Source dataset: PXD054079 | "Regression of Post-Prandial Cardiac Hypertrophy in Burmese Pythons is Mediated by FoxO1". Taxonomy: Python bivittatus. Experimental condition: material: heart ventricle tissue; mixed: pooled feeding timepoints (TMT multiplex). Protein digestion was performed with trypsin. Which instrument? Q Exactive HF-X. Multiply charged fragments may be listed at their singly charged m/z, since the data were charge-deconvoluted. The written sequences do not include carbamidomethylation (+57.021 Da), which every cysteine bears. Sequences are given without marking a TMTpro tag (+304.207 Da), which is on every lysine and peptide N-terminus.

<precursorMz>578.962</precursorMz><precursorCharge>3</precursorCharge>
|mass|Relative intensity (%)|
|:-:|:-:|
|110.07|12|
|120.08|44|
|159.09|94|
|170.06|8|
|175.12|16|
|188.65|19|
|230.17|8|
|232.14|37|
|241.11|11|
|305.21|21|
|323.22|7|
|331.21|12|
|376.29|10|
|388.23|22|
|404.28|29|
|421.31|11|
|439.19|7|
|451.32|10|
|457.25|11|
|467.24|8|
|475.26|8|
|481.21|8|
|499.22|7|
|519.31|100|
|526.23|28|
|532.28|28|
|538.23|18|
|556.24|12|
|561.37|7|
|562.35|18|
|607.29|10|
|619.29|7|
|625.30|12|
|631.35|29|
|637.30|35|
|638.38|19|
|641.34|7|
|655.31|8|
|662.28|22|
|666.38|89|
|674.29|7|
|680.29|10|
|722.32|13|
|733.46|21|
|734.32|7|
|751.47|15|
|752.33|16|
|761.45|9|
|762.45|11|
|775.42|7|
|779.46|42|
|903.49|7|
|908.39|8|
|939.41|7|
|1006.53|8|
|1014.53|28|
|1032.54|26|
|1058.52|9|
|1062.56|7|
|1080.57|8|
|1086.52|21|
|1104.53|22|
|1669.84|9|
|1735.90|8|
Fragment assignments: 175.12 y1 | 232.14 y2 | 331.21 y3 | 388.23 y4 | 475.26 y5 | 532.28 y6 | 631.35 y7 | 404.28 b1 | 519.31 b2 | 666.38 b3 | 779.46 b4 | 1104.53 b6 | 457.25 y5-H2O | 752.33 y8-H2O | 761.45 b4-H2O | 1086.52 b6-H2O | 376.29 a1 | 638.38 a3 | 751.47 a4 | 120.08 immonium F | 159.09 immonium W | 305.21 intact tag
Best match: VDFLWDVGSGVGR plus an aluminium ion in place of three protons (+23.958 Da), site not determined
Estimated confidence: probable, 90%
Measured neutral mass: 1733.864 Da